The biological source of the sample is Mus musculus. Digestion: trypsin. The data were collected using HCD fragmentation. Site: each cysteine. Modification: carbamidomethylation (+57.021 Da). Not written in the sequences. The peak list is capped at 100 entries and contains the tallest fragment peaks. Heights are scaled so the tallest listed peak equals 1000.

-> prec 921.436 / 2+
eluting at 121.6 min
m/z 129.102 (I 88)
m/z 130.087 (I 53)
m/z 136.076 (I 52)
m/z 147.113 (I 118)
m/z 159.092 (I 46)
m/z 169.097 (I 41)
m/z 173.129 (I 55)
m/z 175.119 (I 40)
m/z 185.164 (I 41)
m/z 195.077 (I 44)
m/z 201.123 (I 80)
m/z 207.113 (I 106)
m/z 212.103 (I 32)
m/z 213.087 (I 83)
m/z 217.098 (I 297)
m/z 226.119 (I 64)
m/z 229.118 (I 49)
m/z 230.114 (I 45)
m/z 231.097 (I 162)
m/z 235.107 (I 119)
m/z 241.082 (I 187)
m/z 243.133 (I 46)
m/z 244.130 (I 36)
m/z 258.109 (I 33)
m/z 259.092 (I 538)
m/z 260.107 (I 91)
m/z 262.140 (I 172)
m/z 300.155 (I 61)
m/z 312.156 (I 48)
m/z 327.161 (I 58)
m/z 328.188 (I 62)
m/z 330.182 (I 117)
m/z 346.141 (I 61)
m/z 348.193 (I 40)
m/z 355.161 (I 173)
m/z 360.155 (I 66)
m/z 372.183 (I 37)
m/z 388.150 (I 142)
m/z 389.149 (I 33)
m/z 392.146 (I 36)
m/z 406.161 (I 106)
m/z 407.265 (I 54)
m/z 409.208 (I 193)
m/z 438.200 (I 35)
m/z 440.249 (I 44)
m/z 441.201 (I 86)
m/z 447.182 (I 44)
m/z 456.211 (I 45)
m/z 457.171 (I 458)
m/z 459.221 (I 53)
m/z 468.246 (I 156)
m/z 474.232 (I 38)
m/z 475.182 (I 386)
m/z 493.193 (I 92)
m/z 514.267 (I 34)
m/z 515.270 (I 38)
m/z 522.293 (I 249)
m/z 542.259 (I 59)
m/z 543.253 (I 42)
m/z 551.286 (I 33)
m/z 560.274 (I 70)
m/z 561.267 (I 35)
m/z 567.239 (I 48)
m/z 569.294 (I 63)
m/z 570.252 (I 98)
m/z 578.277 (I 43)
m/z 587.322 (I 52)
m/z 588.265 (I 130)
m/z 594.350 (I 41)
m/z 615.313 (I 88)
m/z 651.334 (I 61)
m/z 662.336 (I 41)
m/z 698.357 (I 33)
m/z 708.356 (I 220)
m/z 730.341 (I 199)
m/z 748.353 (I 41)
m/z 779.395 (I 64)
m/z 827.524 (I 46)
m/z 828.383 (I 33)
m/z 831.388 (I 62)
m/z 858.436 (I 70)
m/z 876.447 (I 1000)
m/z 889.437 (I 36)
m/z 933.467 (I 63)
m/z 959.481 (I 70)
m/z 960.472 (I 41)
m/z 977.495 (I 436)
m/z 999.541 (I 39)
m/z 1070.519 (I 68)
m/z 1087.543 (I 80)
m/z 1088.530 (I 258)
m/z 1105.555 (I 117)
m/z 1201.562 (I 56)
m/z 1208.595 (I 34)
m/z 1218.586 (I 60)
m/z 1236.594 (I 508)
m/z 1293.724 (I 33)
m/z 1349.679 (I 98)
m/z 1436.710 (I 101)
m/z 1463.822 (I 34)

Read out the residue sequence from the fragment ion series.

A neutral mass of 1840.857 Da follows from the precursor at m/z 921.436 with charge 2+.

From a start of water plus a proton (19.018), the y ions read from the C-terminal end:
y1 147.113: +128.095 = K
y2 262.140: +115.027 = D
y3 409.208: +147.068 = F
y4 522.293: +113.085 = L/I
y5 651.334: +129.041 = E
y6 708.356: +57.022 = G
y7 779.395: +71.039 = A
y8 876.447: +97.052 = P
y9 977.495: +101.048 = T
y10 1105.555: +128.060 = Q
y11 1236.594: +131.039 = M
y12 1349.679: +113.085 = L/I
y13 1436.710: +87.031 = S
Subtracting the last y ion from MH+: 405.15 = a gap, not read here

b series, N-terminal residue first, counted from a proton (1.007):
b2 259.092: +258.085 = a mass that would fit E + E
b3 406.161: +147.069 = F
b4 493.193: +87.032 = S

That gives {258.085}FSLMQTPAGELFDK; these steps do not settle the rest. Mass does not tell L from I, so L stands for either.

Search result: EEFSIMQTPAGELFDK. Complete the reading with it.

258.085 = EE (calculated 258.085)
Its calculated mass is 1840.855 Da, and the precursor gives 1840.857.

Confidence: 0.99
Peak assignments:
  147.113 y1
  262.140 y2
  409.208 y3
  522.293 y4
  651.334 y5
  708.356 y6
  779.395 y7
  876.447 y8
  977.495 y9
  1105.555 y10
  1236.594 y11
  1349.679 y12
  1436.710 y13
  259.092 b2
  406.161 b3
  493.193 b4
  129.102 y1-H2O
  130.087 y1-NH3
  244.130 y2-H2O
  858.436 y8-H2O
  959.481 y9-H2O
  960.472 y9-NH3
  1087.543 y10-H2O
  1088.530 y10-NH3
  1218.586 y11-H2O
  241.082 b2-H2O
  388.150 b3-H2O
  475.182 b4-H2O
  588.265 b5-H2O
  231.097 a2
  169.097 PA internal
  173.129 SI-CO internal
  201.123 SI internal
  207.113 FS-CO internal
  212.103 QT-H2O internal
  217.098 FS-H2O internal
  226.119 PAG internal
  230.114 QT internal
  235.107 FS internal
  243.133 EL internal
  258.109 AGE internal
  260.107 MQ internal
  300.155 GEL internal
  330.182 FSI-H2O internal
  348.193 FSI internal
  355.161 PAGE internal
  468.246 PAGEL internal
  615.313 PAGELF internal